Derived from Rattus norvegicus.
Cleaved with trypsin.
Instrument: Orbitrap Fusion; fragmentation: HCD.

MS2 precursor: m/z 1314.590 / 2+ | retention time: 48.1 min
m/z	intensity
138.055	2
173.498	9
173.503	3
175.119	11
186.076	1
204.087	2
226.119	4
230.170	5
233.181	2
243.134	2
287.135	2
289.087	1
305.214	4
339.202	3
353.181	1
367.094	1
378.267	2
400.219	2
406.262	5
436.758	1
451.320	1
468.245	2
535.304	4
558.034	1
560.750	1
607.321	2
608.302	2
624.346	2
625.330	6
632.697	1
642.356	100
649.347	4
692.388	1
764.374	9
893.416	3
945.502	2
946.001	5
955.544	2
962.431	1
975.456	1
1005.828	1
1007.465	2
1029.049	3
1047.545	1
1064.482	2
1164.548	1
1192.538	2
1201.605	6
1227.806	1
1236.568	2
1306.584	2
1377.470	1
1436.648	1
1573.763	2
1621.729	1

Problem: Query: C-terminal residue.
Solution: Arginine (R)

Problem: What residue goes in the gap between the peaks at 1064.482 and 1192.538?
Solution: The observed gap, 128.056, agrees with the residue mass of glutamine (Q), 128.059.

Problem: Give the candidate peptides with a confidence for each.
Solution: [TMTpro]-TENDENGQAENFSMDPQLER (99%)

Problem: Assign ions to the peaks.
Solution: 175.119 = y1, 226.119 = int. PQ, 243.134 = int. LE, 287.135 = y2-NH3, 305.214 = tag ion, 339.202 = int. PQL, 378.267 = a1, 400.219 = y3-NH3, 406.262 = b1, 468.245 = int. PQLE, 535.304 = b2, 624.346 = y5-H2O, 625.330 = y5-NH3, 642.356 = y5, 649.347 = b3, 764.374 = b4, 893.416 = b5, 975.456 = y8, 1007.465 = b6, 1064.482 = b7, 1164.548 = a8, 1192.538 = b8, 1236.568 = y10, 1436.648 = y12, 1621.729 = y14

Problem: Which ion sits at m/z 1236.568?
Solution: The annotation at m/z 1236.568 is y10, which stands for the last 10 residues (NFSMDPQLER), charge 1+.

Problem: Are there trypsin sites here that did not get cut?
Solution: It has none.